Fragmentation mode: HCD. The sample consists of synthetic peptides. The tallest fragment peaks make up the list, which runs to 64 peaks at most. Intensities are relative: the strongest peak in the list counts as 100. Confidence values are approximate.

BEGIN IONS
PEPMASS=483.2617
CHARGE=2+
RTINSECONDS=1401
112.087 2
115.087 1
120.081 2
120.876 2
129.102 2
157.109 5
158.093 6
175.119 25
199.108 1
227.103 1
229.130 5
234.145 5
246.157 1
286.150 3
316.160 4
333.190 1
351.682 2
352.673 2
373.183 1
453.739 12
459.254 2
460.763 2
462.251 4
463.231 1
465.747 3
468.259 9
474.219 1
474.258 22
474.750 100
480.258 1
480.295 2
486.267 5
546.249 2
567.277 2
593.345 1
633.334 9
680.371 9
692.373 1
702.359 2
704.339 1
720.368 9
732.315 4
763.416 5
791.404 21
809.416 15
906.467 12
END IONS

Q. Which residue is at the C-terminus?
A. Arginine, R.

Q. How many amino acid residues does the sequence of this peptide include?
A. The peptide has 8 residues.

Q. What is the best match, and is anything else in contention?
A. {"RESLFSAR": "secure"}

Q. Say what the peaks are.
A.
imm. R-NH3	112.087
imm. F	120.081
y1-H2O	157.109
y1-NH3	158.093
y1	175.119
y2-NH3	229.130
y2	246.157
b2	286.150
y3-NH3	316.160
y3	333.190
b6-H2O++	351.682
b3	373.183
y4-H2O	462.251
y4-NH3	463.231
b4-H2O	468.259
parent-H2O++	474.258
parent-NH3++	474.750
y4	480.258
b4	486.267
y5	593.345
b5	633.334
y6	680.371
a6	692.373
b6-H2O	702.359
b6	720.368
a7	763.416
b7	791.404
y7	809.416

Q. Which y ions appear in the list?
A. y1, y2, y3, y4, y5, y6 and y7.

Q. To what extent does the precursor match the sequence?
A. Theoretical m/z 483.2618; mass error -0.2 ppm.

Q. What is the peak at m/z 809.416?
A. It is y7 at m/z 809.416: the last 7 residues (ESLFSAR), charge 1+.